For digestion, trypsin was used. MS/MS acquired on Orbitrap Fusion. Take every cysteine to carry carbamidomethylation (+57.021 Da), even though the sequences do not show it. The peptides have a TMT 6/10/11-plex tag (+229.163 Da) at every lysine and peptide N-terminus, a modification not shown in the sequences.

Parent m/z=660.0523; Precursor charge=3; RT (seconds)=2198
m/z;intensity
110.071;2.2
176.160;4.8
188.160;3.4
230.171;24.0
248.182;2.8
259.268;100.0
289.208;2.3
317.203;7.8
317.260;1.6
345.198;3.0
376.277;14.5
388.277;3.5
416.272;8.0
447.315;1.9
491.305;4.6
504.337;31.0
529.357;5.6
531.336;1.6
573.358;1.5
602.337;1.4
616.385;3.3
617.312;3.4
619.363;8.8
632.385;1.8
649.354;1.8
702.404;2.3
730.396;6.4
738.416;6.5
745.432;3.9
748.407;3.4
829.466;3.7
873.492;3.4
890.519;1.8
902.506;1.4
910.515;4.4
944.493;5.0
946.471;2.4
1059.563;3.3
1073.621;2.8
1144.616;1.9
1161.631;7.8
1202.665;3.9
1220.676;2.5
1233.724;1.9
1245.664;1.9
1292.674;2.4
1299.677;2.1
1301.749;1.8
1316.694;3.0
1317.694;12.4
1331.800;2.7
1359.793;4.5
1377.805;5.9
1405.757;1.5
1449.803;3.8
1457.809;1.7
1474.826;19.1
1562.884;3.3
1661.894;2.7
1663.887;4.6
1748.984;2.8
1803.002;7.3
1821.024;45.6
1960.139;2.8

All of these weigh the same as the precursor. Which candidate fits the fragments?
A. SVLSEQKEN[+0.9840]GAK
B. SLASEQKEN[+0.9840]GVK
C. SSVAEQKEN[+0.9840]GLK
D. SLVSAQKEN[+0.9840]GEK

The answer is A. The b and y ions that match come to 16 for A, 2 for B, 3 for C and 5 for D.

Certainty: firm, 99%
Peak identities: y3 at 504.337 | intact tag at 230.171 | b9 at 1474.826 | y1 at 376.277 | y4 at 619.363 | b2 at 416.272 | b1 at 317.203 | y5-H2O at 730.396 | b3 at 529.357 | b8 at 1359.793 | b5 at 745.432 | y9 at 1449.803 | a2 at 388.277 | y5 at 748.407 | b6 at 873.492 | y10 at 1562.884 | b4 at 616.385 | a8 at 1331.800 | a1 at 289.208 | internal SEQK at 702.404 | y7 at 1233.724 | y2 at 447.315 | y4-NH3 at 602.337